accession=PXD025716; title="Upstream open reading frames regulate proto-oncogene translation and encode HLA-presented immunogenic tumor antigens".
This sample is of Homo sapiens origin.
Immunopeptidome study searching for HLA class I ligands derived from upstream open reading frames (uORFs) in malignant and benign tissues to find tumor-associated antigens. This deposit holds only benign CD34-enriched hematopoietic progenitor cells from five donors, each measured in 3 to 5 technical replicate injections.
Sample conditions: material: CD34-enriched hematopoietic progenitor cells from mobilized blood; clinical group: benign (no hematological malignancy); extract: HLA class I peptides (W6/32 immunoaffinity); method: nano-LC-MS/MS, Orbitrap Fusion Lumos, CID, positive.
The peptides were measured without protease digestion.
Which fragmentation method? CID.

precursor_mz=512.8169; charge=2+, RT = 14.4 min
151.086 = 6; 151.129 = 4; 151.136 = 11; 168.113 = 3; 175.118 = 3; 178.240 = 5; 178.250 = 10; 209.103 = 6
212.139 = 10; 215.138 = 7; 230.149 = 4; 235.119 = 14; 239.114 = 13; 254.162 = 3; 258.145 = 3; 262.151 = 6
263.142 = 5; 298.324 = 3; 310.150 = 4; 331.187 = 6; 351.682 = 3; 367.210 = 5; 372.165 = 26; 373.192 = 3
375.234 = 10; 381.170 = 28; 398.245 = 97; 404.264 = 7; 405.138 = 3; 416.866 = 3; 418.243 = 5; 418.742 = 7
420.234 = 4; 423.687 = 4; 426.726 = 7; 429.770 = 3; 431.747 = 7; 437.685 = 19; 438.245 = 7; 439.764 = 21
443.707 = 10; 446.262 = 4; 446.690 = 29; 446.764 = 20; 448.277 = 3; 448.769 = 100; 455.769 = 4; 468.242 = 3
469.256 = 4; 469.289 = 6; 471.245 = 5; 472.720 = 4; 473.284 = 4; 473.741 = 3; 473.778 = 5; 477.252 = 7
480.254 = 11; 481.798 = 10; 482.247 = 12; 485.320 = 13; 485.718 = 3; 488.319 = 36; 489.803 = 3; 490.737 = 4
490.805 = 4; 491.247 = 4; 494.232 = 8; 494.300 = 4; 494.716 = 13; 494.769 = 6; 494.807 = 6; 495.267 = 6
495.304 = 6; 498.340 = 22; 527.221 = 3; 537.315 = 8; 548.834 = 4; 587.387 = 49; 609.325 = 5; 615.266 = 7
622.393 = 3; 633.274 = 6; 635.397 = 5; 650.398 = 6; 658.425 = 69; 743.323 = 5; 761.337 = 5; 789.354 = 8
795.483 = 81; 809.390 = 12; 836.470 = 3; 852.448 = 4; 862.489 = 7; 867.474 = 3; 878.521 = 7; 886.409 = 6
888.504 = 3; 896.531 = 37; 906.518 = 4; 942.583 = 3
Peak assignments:
175.118 → y1
262.151 → y2
375.234 → y3
488.319 → y4
587.387 → y5
658.425 → y6
795.483 → y7
398.245 → y7^2
896.531 → y8
448.769 → y8^2
230.149 → b2
367.210 → b3
438.245 → b4
537.315 → b5
650.398 → b6
878.521 → y8-H2O
439.764 → y8-H2O^2
212.139 → b2-H2O
420.234 → b4-H2O
209.103 → int(HA)
239.114 → int(TH)
310.150 → int(THA)
Rank 1: KTHAVILSR
ID confidence: very strong, 99%
Other possibilities: nothing close
Calculated monoisotopic mass: 1023.6189 Da | Precursor mass error: +0.3 ppm | Intensity explained: 52% | Organism: Homo sapiens | Neutral mass: 1023.619 Da | Residues whose order the peaks leave open: none